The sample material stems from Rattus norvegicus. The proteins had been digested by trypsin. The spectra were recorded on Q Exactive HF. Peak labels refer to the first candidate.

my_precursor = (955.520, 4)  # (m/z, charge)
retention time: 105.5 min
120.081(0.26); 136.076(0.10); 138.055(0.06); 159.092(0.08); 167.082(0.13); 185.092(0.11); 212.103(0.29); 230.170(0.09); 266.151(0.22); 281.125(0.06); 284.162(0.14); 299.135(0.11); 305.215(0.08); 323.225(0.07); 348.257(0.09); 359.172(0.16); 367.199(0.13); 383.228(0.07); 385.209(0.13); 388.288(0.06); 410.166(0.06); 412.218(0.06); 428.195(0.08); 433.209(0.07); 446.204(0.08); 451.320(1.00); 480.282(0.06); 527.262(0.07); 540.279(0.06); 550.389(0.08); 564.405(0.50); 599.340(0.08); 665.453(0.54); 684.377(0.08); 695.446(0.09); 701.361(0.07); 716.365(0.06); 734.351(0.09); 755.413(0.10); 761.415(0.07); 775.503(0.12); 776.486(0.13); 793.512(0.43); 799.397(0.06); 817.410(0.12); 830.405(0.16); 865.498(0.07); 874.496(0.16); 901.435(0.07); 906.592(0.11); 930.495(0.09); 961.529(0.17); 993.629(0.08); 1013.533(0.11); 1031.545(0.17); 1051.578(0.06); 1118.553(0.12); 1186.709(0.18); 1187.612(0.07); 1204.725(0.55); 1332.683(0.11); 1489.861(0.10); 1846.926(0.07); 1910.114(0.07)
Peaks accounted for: 120.081 imm. F, 136.076 imm. Y, 167.082 int PS-H2O, 185.092 int PS, 212.103 int PN, 266.151 int PSV-H2O, 281.125 int PNS-H2O, 284.162 int PSV, 299.135 int PNS, 305.215 intact tag, 359.172 int PNF, 383.228 int PSVV, 385.209 int TPSV, 412.218 int PNSL, 433.209 int TPAY, 446.204 int PNFS, 451.320 y1, 480.282 b5-H2O, 540.279 int PNSLQ, 564.405 y2, 599.340 b6, 665.453 y3, 775.503 y4-H2O, 776.486 y4-NH3, 793.512 y4, 906.592 y5, 930.495 b9, 993.629 y6, 1013.533 b10-H2O, 1031.545 b10, 1186.709 y8-H2O, 1204.725 y8, 1332.683 b13, 1489.861 y11
First choice: LTPSVTPAYTPGFPSVVAPNFSVGVEPNSLQTLK(tmtpro)
Reliability: 0.90
Elemental formula: C170[13C]7H277N39[15N]2O52
Calculated mass: 3818.0467 Da
Intensity explained: 71%
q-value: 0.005
Source protein: Dystonin (Dst, A0A8I5ZQD4)
Location: 725-758
Observed mass: 3818.051 Da